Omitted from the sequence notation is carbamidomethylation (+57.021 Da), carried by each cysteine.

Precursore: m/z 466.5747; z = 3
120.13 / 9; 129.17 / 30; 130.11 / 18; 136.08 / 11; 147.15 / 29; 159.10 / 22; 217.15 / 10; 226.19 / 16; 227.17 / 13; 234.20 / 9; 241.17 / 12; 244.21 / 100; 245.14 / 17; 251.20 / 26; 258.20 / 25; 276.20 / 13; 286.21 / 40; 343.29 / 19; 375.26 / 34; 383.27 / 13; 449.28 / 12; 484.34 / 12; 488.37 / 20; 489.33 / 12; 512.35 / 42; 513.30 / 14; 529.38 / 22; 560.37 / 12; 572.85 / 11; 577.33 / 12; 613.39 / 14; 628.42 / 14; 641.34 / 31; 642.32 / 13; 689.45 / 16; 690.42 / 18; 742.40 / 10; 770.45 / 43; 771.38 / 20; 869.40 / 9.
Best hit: REPEEEVWVPK
Match confidence: very high, 99%
Elemental formula: C63H96N16O20; Monoisotopic mass: 1396.6987 Da; Intensity explained: 62%; Cleavages seen: 9 of 10; Protein match: Small ribosomal subunit protein uS5 (Nmar_0399, A9A596); Location: 39-49; Order not shown by the fragments: R1-E2
Peaks accounted for:
m/z 147.15: y1
m/z 244.21: y2
m/z 343.29: y3
m/z 529.38: y4
m/z 628.42: y5
m/z 286.21: b2
m/z 383.27: b3
m/z 512.35: b4
m/z 641.34: b5
m/z 770.45: b6
m/z 869.40: b7
m/z 226.19: y2-H2O
m/z 258.20: a2
m/z 484.34: a4
m/z 129.17: a1 or y1-H2O
m/z 159.10: W immonium
m/z 513.30: b4+i
m/z 642.32: b5+i
m/z 771.38: b6+i

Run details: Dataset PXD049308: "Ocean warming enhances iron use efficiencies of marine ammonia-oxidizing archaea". Origin (species): Nitrosopumilus maritimus SCM1. Sample conditions: strain: SCM1; material: whole cells; medium: trace metal clean medium with 1 mM ammonia. Proteins were subjected to digestion with trypsin. Instrument used: Orbitrap Fusion. Expect fragment mass errors of up to 0.5 m/z.